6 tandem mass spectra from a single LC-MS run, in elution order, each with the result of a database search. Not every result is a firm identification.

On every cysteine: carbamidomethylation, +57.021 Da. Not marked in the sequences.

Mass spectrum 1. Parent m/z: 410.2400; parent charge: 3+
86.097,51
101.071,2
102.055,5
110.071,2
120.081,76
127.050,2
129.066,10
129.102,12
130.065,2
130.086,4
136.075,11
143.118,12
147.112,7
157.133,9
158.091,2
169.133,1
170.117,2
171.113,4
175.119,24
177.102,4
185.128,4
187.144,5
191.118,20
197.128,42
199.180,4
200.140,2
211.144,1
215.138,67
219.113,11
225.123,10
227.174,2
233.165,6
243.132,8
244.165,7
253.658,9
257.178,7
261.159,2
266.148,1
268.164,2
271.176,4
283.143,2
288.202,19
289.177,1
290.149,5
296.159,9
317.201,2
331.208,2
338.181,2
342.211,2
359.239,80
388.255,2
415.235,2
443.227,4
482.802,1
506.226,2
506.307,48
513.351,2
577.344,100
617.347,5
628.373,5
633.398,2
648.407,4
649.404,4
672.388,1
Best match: M(+15.99)NLLLDIRPK, probability 0.80
Interpreted peaks:
86.097,51 (imm. L/I)
101.071,2 (unassigned)
102.055,5 (unassigned)
110.071,2 (unassigned)
120.081,76 (unassigned)
127.050,2 (unassigned)
129.066,10 (unassigned)
129.102,12 (y1-H2O)
130.065,2 (unassigned)
130.086,4 (y1-NH3)
136.075,11 (unassigned)
143.118,12 (unassigned)
147.112,7 (y1)
157.133,9 (unassigned)
158.091,2 (unassigned)
169.133,1 (unassigned)
170.117,2 (unassigned)
171.113,4 (unassigned)
175.119,24 (unassigned)
177.102,4 (unassigned)
185.128,4 (unassigned)
187.144,5 (unassigned)
191.118,20 (unassigned)
197.128,42 (unassigned)
199.180,4 (unassigned)
200.140,2 (unassigned)
211.144,1 (unassigned)
215.138,67 (unassigned)
219.113,11 (unassigned)
225.123,10 (unassigned)
227.174,2 (unassigned)
233.165,6 (unassigned)
243.132,8 (unassigned)
244.165,7 (y2)
253.658,9 (unassigned)
257.178,7 (y4++)
261.159,2 (unassigned)
266.148,1 (unassigned)
268.164,2 (unassigned)
271.176,4 (unassigned)
283.143,2 (unassigned)
288.202,19 (unassigned)
289.177,1 (unassigned)
290.149,5 (unassigned)
296.159,9 (unassigned)
317.201,2 (unassigned)
331.208,2 (unassigned)
338.181,2 (unassigned)
342.211,2 (unassigned)
359.239,80 (unassigned)
388.255,2 (unassigned)
415.235,2 (unassigned)
443.227,4 (unassigned)
482.802,1 (unassigned)
506.226,2 (unassigned)
506.307,48 (unassigned)
513.351,2 (y4)
577.344,100 (unassigned)
617.347,5 (unassigned)
628.373,5 (y5)
633.398,2 (unassigned)
648.407,4 (unassigned)
649.404,4 (unassigned)
672.388,1 (unassigned)

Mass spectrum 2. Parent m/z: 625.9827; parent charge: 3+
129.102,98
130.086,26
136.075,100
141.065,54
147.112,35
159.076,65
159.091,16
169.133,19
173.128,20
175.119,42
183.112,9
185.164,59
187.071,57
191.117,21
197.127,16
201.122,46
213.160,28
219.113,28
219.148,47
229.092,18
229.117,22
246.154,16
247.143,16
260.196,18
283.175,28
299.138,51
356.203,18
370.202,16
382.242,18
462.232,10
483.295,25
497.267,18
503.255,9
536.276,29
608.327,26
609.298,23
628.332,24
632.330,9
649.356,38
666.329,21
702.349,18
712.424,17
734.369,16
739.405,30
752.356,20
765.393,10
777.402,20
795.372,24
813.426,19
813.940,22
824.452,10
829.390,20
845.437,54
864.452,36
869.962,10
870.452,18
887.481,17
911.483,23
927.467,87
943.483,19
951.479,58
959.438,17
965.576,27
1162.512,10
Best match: GEPGKVDELSSQIM(+15.99)ELK, probability 0.99
Cleavages seen: 7 of 16
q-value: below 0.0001
From protein: Microtubule-associated protein RP/EB family member 1 (100116194, A0A7M7HB47)
Order taken from the database: G1-E2, P3-L9, S11-Q12, M14-E15
Interpreted peaks:
129.102,98 (y1-H2O)
130.086,26 (y1-NH3)
136.075,100 (unassigned)
141.065,54 (unassigned)
147.112,35 (y1)
159.076,65 (a2)
159.091,16 (unassigned)
169.133,19 (unassigned)
173.128,20 (unassigned)
175.119,42 (unassigned)
183.112,9 (unassigned)
185.164,59 (unassigned)
187.071,57 (b2)
191.117,21 (unassigned)
197.127,16 (unassigned)
201.122,46 (unassigned)
213.160,28 (unassigned)
219.113,28 (unassigned)
219.148,47 (unassigned)
229.092,18 (unassigned)
229.117,22 (unassigned)
246.154,16 (unassigned)
247.143,16 (unassigned)
260.196,18 (y2)
283.175,28 (int(PGK))
299.138,51 (unassigned)
356.203,18 (unassigned)
370.202,16 (unassigned)
382.242,18 (int(PGKV))
462.232,10 (unassigned)
483.295,25 (unassigned)
497.267,18 (int(PGKVD))
503.255,9 (int(IM(+15.99)EL))
536.276,29 (y4)
608.327,26 (unassigned)
609.298,23 (unassigned)
628.332,24 (unassigned)
632.330,9 (y5-NH3)
649.356,38 (y5)
666.329,21 (unassigned)
702.349,18 (unassigned)
712.424,17 (unassigned)
734.369,16 (unassigned)
739.405,30 (unassigned)
752.356,20 (unassigned)
765.393,10 (unassigned)
777.402,20 (unassigned)
795.372,24 (unassigned)
813.426,19 (unassigned)
813.940,22 (unassigned)
824.452,10 (unassigned)
829.390,20 (unassigned)
845.437,54 (y15++)
864.452,36 (y7)
869.962,10 (unassigned)
870.452,18 (unassigned)
887.481,17 (y8-CH4SO)
911.483,23 (unassigned)
927.467,87 (unassigned)
943.483,19 (unassigned)
951.479,58 (y8)
959.438,17 (unassigned)
965.576,27 (unassigned)
1162.512,10 (unassigned)

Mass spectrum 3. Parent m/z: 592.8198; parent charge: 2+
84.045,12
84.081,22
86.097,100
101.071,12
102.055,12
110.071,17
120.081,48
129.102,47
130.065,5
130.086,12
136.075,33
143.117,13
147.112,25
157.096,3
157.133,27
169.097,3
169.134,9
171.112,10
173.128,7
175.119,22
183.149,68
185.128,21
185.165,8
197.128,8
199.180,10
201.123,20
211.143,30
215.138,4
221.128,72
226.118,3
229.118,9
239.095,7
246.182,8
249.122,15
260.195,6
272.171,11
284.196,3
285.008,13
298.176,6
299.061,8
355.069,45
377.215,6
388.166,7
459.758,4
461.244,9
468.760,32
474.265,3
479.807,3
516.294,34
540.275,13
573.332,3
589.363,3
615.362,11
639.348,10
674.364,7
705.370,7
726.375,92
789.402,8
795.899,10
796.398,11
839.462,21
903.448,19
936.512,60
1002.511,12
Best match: TFPISVYTTR, probability 0.99
Cleavages seen: 7 of 9
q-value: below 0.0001
Order taken from the database: T1-F2
Interpreted peaks:
84.045,12 (unassigned)
84.081,22 (unassigned)
86.097,100 (imm. L/I)
101.071,12 (unassigned)
102.055,12 (unassigned)
110.071,17 (unassigned)
120.081,48 (imm. F)
129.102,47 (unassigned)
130.065,5 (unassigned)
130.086,12 (unassigned)
136.075,33 (imm. Y)
143.117,13 (unassigned)
147.112,25 (unassigned)
157.096,3 (unassigned)
157.133,27 (unassigned)
169.097,3 (unassigned)
169.134,9 (unassigned)
171.112,10 (unassigned)
173.128,7 (int(IS-CO))
175.119,22 (y1)
183.149,68 (int(PI-CO))
185.128,21 (unassigned)
185.165,8 (unassigned)
197.128,8 (unassigned)
199.180,10 (unassigned)
201.123,20 (int(IS))
211.143,30 (int(PI))
215.138,4 (unassigned)
221.128,72 (a2)
226.118,3 (unassigned)
229.118,9 (unassigned)
239.095,7 (unassigned)
246.182,8 (unassigned)
249.122,15 (b2)
260.195,6 (unassigned)
272.171,11 (unassigned)
284.196,3 (unassigned)
285.008,13 (unassigned)
298.176,6 (int(PIS))
299.061,8 (unassigned)
355.069,45 (unassigned)
377.215,6 (y3)
388.166,7 (unassigned)
459.758,4 (y8-H2O++)
461.244,9 (unassigned)
468.760,32 (y8++)
474.265,3 (unassigned)
479.807,3 (unassigned)
516.294,34 (unassigned)
540.275,13 (y4)
573.332,3 (unassigned)
589.363,3 (unassigned)
615.362,11 (unassigned)
639.348,10 (y5)
674.364,7 (unassigned)
705.370,7 (unassigned)
726.375,92 (y6)
789.402,8 (unassigned)
795.899,10 (unassigned)
796.398,11 (unassigned)
839.462,21 (y7)
903.448,19 (unassigned)
936.512,60 (y8)
1002.511,12 (unassigned)

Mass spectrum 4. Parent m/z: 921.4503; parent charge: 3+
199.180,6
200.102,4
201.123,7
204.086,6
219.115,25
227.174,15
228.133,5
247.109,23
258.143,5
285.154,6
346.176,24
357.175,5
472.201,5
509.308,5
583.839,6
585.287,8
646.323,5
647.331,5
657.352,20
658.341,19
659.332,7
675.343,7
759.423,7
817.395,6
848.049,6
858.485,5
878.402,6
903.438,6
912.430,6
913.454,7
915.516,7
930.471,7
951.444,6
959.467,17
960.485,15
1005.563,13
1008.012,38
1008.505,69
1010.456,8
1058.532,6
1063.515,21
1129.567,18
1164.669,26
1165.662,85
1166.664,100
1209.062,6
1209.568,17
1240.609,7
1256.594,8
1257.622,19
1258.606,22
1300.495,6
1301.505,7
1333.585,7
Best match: M(+15.99)VVNCQPPPTKENMDFVIEQIEK, probability 0.90
Cleavages seen: 7 of 22
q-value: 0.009
From protein: Glutamate decarboxylase (A0A7M7G2G6)
Order taken from the database: M1-V2, N4-Q6, P8-D15, I18-K23
Interpreted peaks:
199.180,6 (unassigned)
200.102,4 (unassigned)
201.123,7 (unassigned)
204.086,6 (unassigned)
219.115,25 (a2)
227.174,15 (unassigned)
228.133,5 (unassigned)
247.109,23 (b2)
258.143,5 (y2-H2O)
285.154,6 (unassigned)
346.176,24 (b3)
357.175,5 (unassigned)
472.201,5 (unassigned)
509.308,5 (unassigned)
583.839,6 (unassigned)
585.287,8 (unassigned)
646.323,5 (unassigned)
647.331,5 (unassigned)
657.352,20 (unassigned)
658.341,19 (unassigned)
659.332,7 (unassigned)
675.343,7 (unassigned)
759.423,7 (y6)
817.395,6 (unassigned)
848.049,6 (unassigned)
858.485,5 (y7)
878.402,6 (unassigned)
903.438,6 (unassigned)
912.430,6 (unassigned)
913.454,7 (unassigned)
915.516,7 (unassigned)
930.471,7 (unassigned)
951.444,6 (unassigned)
959.467,17 (y16++)
960.485,15 (unassigned)
1005.563,13 (y8)
1008.012,38 (y17++)
1008.505,69 (y17++ iso1)
1010.456,8 (unassigned)
1058.532,6 (unassigned)
1063.515,21 (y18-NH3++)
1129.567,18 (unassigned)
1164.669,26 (unassigned)
1165.662,85 (unassigned)
1166.664,100 (unassigned)
1209.062,6 (y20++)
1209.568,17 (y20++ iso1)
1240.609,7 (unassigned)
1256.594,8 (unassigned)
1257.622,19 (unassigned)
1258.606,22 (y21++)
1300.495,6 (unassigned)
1301.505,7 (unassigned)
1333.585,7 (unassigned)

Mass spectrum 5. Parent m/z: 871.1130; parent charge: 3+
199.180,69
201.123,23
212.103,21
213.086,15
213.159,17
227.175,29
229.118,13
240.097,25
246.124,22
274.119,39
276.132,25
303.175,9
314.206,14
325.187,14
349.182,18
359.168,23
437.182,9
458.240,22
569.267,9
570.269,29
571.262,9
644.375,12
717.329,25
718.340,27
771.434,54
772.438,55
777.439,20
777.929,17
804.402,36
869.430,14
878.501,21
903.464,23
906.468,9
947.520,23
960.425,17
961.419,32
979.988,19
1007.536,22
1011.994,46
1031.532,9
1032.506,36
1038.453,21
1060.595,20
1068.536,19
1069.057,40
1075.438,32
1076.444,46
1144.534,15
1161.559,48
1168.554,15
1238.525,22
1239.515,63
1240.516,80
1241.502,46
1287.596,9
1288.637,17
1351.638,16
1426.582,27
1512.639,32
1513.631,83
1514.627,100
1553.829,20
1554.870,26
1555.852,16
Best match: FQTVIPNIYAIGDCIHGPM(+15.99)LAHK, probability 0.60
Interpreted peaks:
199.180,69 (unassigned)
201.123,23 (unassigned)
212.103,21 (unassigned)
213.086,15 (unassigned)
213.159,17 (unassigned)
227.175,29 (unassigned)
229.118,13 (unassigned)
240.097,25 (unassigned)
246.124,22 (unassigned)
274.119,39 (unassigned)
276.132,25 (b2)
303.175,9 (unassigned)
314.206,14 (unassigned)
325.187,14 (unassigned)
349.182,18 (a3)
359.168,23 (b3-H2O)
437.182,9 (unassigned)
458.240,22 (b4-H2O)
569.267,9 (unassigned)
570.269,29 (unassigned)
571.262,9 (unassigned)
644.375,12 (unassigned)
717.329,25 (unassigned)
718.340,27 (unassigned)
771.434,54 (unassigned)
772.438,55 (unassigned)
777.439,20 (unassigned)
777.929,17 (unassigned)
804.402,36 (unassigned)
869.430,14 (unassigned)
878.501,21 (unassigned)
903.464,23 (unassigned)
906.468,9 (y8)
947.520,23 (unassigned)
960.425,17 (unassigned)
961.419,32 (unassigned)
979.988,19 (unassigned)
1007.536,22 (unassigned)
1011.994,46 (y18++)
1031.532,9 (unassigned)
1032.506,36 (unassigned)
1038.453,21 (unassigned)
1060.595,20 (unassigned)
1068.536,19 (y19++)
1069.057,40 (unassigned)
1075.438,32 (unassigned)
1076.444,46 (unassigned)
1144.534,15 (unassigned)
1161.559,48 (unassigned)
1168.554,15 (unassigned)
1238.525,22 (unassigned)
1239.515,63 (unassigned)
1240.516,80 (unassigned)
1241.502,46 (unassigned)
1287.596,9 (unassigned)
1288.637,17 (unassigned)
1351.638,16 (y12)
1426.582,27 (unassigned)
1512.639,32 (unassigned)
1513.631,83 (unassigned)
1514.627,100 (unassigned)
1553.829,20 (unassigned)
1554.870,26 (unassigned)
1555.852,16 (unassigned)

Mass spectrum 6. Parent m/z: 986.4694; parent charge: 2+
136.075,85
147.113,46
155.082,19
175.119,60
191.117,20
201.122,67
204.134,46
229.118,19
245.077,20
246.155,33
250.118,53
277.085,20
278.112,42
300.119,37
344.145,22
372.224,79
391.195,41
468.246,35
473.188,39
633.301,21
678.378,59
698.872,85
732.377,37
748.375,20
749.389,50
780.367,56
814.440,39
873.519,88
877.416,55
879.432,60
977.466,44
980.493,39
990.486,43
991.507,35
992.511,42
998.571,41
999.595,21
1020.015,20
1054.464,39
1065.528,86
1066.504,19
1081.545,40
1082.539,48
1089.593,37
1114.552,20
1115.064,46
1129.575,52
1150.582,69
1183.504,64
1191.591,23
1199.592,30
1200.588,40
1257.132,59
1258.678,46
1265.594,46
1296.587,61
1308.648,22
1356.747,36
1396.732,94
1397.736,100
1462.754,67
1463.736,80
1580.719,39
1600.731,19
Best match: DTTFAEAM(+15.99)SEPGLAFVAAK, probability 0.60
Interpreted peaks:
136.075,85 (unassigned)
147.113,46 (y1)
155.082,19 (unassigned)
175.119,60 (unassigned)
191.117,20 (unassigned)
201.122,67 (y2-NH3)
204.134,46 (unassigned)
229.118,19 (unassigned)
245.077,20 (unassigned)
246.155,33 (unassigned)
250.118,53 (unassigned)
277.085,20 (unassigned)
278.112,42 (unassigned)
300.119,37 (b3-H2O)
344.145,22 (unassigned)
372.224,79 (unassigned)
391.195,41 (unassigned)
468.246,35 (unassigned)
473.188,39 (unassigned)
633.301,21 (unassigned)
678.378,59 (unassigned)
698.872,85 (unassigned)
732.377,37 (unassigned)
748.375,20 (unassigned)
749.389,50 (unassigned)
780.367,56 (unassigned)
814.440,39 (unassigned)
873.519,88 (y9)
877.416,55 (unassigned)
879.432,60 (unassigned)
977.466,44 (p-H2O++)
980.493,39 (unassigned)
990.486,43 (unassigned)
991.507,35 (unassigned)
992.511,42 (unassigned)
998.571,41 (unassigned)
999.595,21 (unassigned)
1020.015,20 (unassigned)
1054.464,39 (unassigned)
1065.528,86 (unassigned)
1066.504,19 (unassigned)
1081.545,40 (unassigned)
1082.539,48 (unassigned)
1089.593,37 (y11)
1114.552,20 (unassigned)
1115.064,46 (unassigned)
1129.575,52 (unassigned)
1150.582,69 (unassigned)
1183.504,64 (unassigned)
1191.591,23 (unassigned)
1199.592,30 (unassigned)
1200.588,40 (unassigned)
1257.132,59 (unassigned)
1258.678,46 (unassigned)
1265.594,46 (unassigned)
1296.587,61 (unassigned)
1308.648,22 (unassigned)
1356.747,36 (unassigned)
1396.732,94 (unassigned)
1397.736,100 (unassigned)
1462.754,67 (unassigned)
1463.736,80 (unassigned)
1580.719,39 (unassigned)
1600.731,19 (unassigned)

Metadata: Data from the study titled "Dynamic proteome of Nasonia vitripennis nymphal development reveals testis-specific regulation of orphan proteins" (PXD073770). The sample under study is from Nasonia vitripennis. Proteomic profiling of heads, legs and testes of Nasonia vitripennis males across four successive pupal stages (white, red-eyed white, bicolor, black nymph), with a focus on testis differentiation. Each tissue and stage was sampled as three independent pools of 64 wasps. Digest: trypsin. Analysis was carried out on Q Exactive HF.